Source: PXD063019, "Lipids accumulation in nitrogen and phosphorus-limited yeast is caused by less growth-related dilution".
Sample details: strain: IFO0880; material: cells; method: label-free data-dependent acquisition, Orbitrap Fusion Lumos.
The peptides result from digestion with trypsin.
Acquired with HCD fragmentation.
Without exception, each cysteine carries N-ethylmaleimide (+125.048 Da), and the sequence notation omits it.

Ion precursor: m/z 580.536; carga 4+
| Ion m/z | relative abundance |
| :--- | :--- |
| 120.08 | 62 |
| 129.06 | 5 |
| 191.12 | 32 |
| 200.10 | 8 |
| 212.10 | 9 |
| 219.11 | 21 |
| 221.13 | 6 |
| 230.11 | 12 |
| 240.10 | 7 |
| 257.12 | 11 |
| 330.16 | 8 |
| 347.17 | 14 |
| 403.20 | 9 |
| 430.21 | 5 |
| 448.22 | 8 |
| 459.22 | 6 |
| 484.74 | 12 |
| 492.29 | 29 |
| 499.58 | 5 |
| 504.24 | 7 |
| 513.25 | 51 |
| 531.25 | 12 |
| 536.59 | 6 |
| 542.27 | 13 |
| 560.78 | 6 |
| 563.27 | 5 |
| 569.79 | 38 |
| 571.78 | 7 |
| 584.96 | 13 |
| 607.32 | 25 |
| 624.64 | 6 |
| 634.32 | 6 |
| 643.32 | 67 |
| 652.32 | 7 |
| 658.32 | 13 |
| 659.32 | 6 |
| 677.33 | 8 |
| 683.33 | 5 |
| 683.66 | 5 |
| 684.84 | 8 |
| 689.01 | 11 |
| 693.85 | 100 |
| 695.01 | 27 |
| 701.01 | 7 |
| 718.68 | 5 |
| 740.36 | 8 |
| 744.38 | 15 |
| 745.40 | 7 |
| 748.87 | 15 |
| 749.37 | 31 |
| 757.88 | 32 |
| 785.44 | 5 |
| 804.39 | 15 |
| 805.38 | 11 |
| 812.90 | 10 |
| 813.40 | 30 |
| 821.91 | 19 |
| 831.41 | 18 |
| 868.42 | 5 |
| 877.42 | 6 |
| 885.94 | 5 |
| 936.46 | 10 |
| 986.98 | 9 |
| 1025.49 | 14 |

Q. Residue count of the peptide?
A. It contains 20 residues.

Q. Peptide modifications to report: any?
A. Yes. Present: deamidation on N16.

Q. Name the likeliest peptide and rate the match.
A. FAQTTQQQTFIGHSHN[Deamidated]GLFR (confident, 99%)

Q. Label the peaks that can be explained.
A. 693.85 (y12²⁺), 643.32 (y11²⁺), 120.08 (immonium F), 513.25 (y9²⁺), 569.79 (y10²⁺), 757.88 (y13²⁺), 191.12 (a2), 749.37 (y13-NH3²⁺), 813.40 (y7-H2O), 492.29 (y4), 607.32 (y5), 219.11 (b2), 821.91 (y14²⁺), 831.41 (y7), 744.38 (y6), 748.87 (y13-H2O²⁺), 347.17 (b3), 1025.49 (y9), 658.32 (y17³⁺), 531.25 (b5-H2O), 230.11 (internal-QT), 484.74 (y8²⁺), 257.12 (internal-QQ), 805.38 (b7), 812.90 (y14-H2O²⁺), 936.46 (y16²⁺), 986.98 (y17²⁺), 212.10 (internal-QT-H2O), 200.10 (internal-AQ), 448.22 (b4), 684.84 (y12-H2O²⁺), 677.33 (b6), 504.24 (y9-H2O²⁺), 701.01 (y18³⁺), 560.78 (y10-H2O²⁺), 624.64 (y16³⁺), 634.32 (y11-H2O²⁺), 659.32 (b6-H2O), 877.42 (y15-NH3²⁺), 459.22 (internal-QTTQ), 885.94 (y15²⁺), 430.21 (b4-H2O)

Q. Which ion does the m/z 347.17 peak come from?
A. m/z 347.17 is assigned as b3, that is, the first 3 residues (FAQ), charge 1+.

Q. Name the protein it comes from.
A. RHTO0S02e02762g1_1 (RHTO0S_02e02762g, A0A061AMF0, Rhodotorula toruloides), residues 676 to 695 (other genes whose proteins hold it: 2).